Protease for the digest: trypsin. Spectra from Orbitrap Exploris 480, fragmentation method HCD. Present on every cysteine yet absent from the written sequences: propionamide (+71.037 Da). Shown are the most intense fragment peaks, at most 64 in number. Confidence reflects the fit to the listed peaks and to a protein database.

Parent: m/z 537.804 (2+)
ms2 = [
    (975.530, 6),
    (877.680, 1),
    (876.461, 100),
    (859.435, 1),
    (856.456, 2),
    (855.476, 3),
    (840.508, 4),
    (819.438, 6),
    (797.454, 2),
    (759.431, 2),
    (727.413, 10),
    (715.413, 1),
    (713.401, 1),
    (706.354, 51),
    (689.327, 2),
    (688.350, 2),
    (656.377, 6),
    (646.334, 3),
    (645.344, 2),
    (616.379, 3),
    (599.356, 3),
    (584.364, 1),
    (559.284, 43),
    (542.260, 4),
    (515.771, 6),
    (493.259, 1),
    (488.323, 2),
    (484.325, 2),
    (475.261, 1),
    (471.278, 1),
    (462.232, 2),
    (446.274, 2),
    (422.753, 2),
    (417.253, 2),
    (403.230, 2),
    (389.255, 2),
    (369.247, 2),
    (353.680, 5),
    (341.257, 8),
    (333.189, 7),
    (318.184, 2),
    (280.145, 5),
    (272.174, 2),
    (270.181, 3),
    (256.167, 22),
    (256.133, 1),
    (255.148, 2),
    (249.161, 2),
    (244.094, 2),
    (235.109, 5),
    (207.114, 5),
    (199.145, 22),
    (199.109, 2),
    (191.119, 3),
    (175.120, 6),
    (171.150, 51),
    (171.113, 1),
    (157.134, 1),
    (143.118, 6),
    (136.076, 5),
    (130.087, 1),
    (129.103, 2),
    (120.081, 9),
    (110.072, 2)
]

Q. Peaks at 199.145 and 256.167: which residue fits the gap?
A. The difference is 57.022, which corresponds to glycine (G), residue mass 57.021.

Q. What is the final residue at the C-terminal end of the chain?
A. Arginine, symbol R.

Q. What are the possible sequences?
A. VVGIFPEGTR
Assignment confidence: 0.99

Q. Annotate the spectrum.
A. immonium F = 120.081, internal GI-CO = 143.118, internal GI = 171.113, a2 = 171.150, y1 = 175.120, b2 = 199.145, b3 = 256.167, internal VGI = 270.181, y5^2+ = 280.145, internal GIF = 318.184, y3 = 333.189, a4 = 341.257, y6^2+ = 353.680, b4 = 369.247, internal VGIF = 417.253, y4 = 462.232, y5-NH3 = 542.260, y5 = 559.284, y6-H2O = 688.350, y6-NH3 = 689.327, y6 = 706.354, y7 = 819.438, y8-NH3 = 859.435, y8 = 876.461, y9 = 975.530

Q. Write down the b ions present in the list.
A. b2, b3 and b4.